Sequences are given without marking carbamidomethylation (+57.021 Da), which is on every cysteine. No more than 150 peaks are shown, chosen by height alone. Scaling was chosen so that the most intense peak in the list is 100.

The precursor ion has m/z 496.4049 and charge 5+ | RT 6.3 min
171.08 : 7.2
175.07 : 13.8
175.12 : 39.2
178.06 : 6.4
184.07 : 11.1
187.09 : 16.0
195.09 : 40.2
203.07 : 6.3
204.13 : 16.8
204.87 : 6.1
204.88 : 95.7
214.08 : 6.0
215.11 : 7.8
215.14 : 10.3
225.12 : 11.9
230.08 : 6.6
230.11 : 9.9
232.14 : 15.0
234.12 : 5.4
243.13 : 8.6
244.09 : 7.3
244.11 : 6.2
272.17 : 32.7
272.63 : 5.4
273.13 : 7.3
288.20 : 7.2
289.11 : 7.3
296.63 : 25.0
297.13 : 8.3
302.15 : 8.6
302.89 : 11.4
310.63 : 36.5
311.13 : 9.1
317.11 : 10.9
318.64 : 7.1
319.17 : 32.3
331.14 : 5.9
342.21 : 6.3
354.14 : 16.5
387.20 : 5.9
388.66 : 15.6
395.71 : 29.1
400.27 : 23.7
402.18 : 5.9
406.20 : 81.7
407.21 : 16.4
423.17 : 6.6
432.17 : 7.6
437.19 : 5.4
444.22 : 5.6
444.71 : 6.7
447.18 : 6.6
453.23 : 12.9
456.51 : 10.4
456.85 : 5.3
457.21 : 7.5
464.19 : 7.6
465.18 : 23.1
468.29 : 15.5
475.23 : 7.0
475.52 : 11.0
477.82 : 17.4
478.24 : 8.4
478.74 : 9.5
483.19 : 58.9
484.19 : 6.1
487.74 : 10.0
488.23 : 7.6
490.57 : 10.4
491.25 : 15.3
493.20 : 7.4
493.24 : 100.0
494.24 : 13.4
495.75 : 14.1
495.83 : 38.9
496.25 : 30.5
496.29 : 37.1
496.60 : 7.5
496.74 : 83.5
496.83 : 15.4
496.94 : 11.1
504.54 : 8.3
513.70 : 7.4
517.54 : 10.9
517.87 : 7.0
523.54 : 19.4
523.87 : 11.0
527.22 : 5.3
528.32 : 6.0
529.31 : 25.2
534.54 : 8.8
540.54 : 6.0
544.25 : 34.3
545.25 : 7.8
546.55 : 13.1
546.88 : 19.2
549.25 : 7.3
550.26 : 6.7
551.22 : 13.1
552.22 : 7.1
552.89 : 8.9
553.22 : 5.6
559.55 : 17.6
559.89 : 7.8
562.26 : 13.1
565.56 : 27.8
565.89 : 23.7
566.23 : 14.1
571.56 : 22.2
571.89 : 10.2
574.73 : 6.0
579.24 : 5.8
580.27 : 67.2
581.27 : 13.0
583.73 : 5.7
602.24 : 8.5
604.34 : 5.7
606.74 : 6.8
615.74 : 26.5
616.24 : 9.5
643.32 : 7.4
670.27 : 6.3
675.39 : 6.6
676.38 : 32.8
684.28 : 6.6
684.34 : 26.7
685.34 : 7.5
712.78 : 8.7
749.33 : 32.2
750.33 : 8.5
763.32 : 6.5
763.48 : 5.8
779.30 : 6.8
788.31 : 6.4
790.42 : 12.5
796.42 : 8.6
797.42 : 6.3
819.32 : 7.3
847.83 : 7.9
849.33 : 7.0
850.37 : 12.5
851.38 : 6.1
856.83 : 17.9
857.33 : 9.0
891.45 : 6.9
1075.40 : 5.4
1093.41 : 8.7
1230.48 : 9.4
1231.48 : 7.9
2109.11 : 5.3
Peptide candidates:
* HGSGSGHSSSYGQ[Deamidated]HGSGSGWSSSSGR 98%
Modified residues: deamidation on Q13; Theoretical neutral mass: 2476.9977 Da; Precursor mass error: -3.8 ppm; Bond coverage: 17 of 25; Organism: Homo sapiens; Neutral mass: 2476.988 Da; Order not fixed by the main ion series: H1-G2, S3-G6, S9-G12, S18-G19
Peak identities:
* 175.12 = y(1)
* 232.14 = y(2)
* 319.17 = y(3)
* 406.20 = y(4)
* 493.24 = y(5)
* 580.27 = y(6)
* 195.09 = b(2)
* 483.19 = b(6)
* 310.63 = b(7) 2+
* 354.14 = b(8) 2+
* 551.22 = b(12) 2+
* 1230.48 = b(13)
* 615.74 = b(13) 2+
* 684.28 = b(14) 2+
* 456.51 = b(14) 3+
* 712.78 = b(15) 2+
* 475.52 = b(15) 3+
* 504.54 = b(16) 3+
* 523.54 = b(17) 3+
* 856.83 = b(19) 2+
* 571.56 = b(19) 3+
* 215.11 = y(2)-NH3
* 302.15 = y(3)-NH3
* 475.23 = y(5)-H2O
* 562.26 = y(6)-H2O
* 465.18 = b(6)-H2O
* 602.24 = b(7)-H2O
* 388.66 = b(9)-H2O 2+
* 432.17 = b(10)-H2O 2+
* 513.70 = b(11)-H2O 2+
* 606.74 = b(13)-H2O 2+
* 819.32 = b(18)-H2O 2+
* 847.83 = b(19)-H2O 2+
* 175.07 = internal SS
* 244.11 = internal GW
* 289.11 = internal GSGS
* 311.13 = b(7) 2+ 13C
* 407.21 = y(4) 13C
* 456.85 = b(14) 3+ 13C
* 484.19 = b(6) 13C
* 494.24 = y(5) 13C
* 523.87 = b(17) 3+ 13C
* 571.89 = b(19) 3+ 13C
* 581.27 = y(6) 13C
* 616.24 = b(13) 2+ 13C
* 857.33 = b(19) 2+ 13C
* 1231.48 = b(13) 13C

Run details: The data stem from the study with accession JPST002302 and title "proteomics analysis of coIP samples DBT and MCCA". Derived from Mus musculus. Conditions of this sample: genotype: wild type; treatment: anti-MCCA antibody pull-down. The protease here was trypsin. Instrument used: Q Exactive. Fragmentation used: HCD.